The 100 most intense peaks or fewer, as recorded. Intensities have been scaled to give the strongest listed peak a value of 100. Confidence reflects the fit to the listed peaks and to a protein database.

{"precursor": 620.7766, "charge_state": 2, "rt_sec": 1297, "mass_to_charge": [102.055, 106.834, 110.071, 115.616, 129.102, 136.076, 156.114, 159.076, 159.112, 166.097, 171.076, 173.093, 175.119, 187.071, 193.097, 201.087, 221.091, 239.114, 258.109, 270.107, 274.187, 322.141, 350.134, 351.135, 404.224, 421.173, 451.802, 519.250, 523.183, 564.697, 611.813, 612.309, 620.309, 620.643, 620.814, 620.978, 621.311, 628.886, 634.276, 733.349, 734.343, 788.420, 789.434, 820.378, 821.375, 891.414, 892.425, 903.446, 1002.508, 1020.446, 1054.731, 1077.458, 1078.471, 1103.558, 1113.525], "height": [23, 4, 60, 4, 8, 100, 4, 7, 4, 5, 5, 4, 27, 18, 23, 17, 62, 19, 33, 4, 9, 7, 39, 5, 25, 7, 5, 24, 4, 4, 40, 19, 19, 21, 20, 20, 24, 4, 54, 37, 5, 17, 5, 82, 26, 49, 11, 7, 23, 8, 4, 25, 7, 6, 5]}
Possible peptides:
  YGEASVDDTQR: 99%
Molecular formula: C50H77N15O22; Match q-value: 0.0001; Protein's organism: Toxoplasma gondii; Precursor neutral mass: 1239.539 Da; Residues the ladder does not order: Y1-G2, T9-Q10
Identified fragments:
  175.119 y(1)
  404.224 y(3)
  519.250 y(4)
  634.276 y(5)
  733.349 y(6)
  820.378 y(7)
  891.414 y(8)
  221.091 b(2)
  350.134 b(3)
  421.173 b(4)
  193.097 a(2)
  322.141 a(3)
  159.076 internal-AS
  173.093 internal-EA-CO
  187.071 internal-GE
  201.087 internal-EA
  258.109 internal-GEA
  102.055 immonium E
  136.076 immonium Y
  351.135 b(3) 13C
  821.375 y(7) 13C

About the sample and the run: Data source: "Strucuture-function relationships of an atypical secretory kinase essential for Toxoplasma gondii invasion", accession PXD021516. organism=Toxoplasma gondii GT1. The proteins underwent trypsin digestion. MS/MS acquired on Q Exactive Plus.